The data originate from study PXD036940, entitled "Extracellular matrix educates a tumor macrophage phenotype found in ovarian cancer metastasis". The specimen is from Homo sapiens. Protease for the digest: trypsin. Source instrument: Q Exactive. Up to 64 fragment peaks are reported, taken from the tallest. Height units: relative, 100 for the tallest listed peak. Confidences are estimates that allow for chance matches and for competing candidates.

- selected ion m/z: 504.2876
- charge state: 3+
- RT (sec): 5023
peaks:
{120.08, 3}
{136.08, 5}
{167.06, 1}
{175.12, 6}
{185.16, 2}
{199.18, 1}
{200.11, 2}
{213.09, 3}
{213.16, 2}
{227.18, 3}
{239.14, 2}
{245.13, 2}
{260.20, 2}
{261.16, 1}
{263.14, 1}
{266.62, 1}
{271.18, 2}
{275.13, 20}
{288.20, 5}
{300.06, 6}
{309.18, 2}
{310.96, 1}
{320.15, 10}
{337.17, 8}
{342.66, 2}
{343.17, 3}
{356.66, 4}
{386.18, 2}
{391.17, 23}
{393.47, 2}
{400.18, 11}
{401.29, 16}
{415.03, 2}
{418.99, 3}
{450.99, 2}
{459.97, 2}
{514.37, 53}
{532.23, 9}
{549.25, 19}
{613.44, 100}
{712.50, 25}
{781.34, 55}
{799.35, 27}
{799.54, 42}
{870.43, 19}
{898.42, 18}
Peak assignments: 136.08: imm. Y; 175.12: y1; 185.16: int(VL-CO); 199.18: int(LL-CO); 200.11: b1; 213.09: int(PD); 213.16: int(VL); 227.18: int(LL); 266.62: b4-NH3++; 271.18: y2-NH3; 275.13: b4++; 288.20: y2; 309.18: a2; 320.15: b2-NH3; 337.17: b2; 356.66: b5++; 391.17: b6-H2O++; 400.18: b6++; 401.29: y3; 514.37: y4; 532.23: b4-NH3; 549.25: b4; 613.44: y5; 712.50: y6; 781.34: b6-H2O; 799.35: b6; 799.54: y7; 870.43: a7; 898.42: b7
Possible identities:
* [Carbamyl]-RHPDYSVVLLLR [90%]
Molecular formula: C68H111N21O18
Precursor error: -0.4 ppm
Intensity explained: 93%
Cleavages seen: 10 of 11
Measured neutral mass: 1509.841 Da